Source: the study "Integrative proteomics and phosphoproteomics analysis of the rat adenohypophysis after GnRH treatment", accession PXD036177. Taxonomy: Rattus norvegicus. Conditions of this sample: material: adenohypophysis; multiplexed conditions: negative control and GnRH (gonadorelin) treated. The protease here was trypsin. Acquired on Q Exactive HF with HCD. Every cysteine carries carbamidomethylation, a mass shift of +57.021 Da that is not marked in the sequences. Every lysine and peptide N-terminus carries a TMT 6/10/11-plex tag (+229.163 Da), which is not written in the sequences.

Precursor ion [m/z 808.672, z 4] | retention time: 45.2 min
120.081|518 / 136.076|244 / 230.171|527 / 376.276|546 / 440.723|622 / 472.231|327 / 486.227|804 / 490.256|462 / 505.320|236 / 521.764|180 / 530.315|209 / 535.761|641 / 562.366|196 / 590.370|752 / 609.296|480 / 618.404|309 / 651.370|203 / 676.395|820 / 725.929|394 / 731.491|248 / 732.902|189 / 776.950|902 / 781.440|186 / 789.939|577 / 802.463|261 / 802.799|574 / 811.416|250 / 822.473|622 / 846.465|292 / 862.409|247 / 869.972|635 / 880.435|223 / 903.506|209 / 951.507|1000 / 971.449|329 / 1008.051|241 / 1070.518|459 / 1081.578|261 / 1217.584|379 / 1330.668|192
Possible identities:
  HVTEDCVFIYCQVGDKPYWK [very strong]
Formula: C140[13C]12H226N31[15N]3O39S2 | Bond coverage: 11 of 19 | Source protein: Thioredoxin domain-containing protein 17 (Txndc17, B0K010) | Position in protein: 59-78
Annotation: 951.507 = y11++, 676.395 = y7++, 486.227 = b6++, 590.370 = y5++, 535.761 = b7++, 869.972 = y10++, 822.473 = y4, 376.276 = y1, 230.171 = tag ion, 120.081 = imm(F), 609.296 = b8++, 1070.518 = b7, 725.929 = y8++, 1217.584 = b8, 971.449 = b6, 1081.578 = y13++, 811.416 = b5, 136.076 = imm(Y), 1008.051 = y12++, 530.315 = int(GDK), 1330.668 = b9, 781.440 = y9-NH3++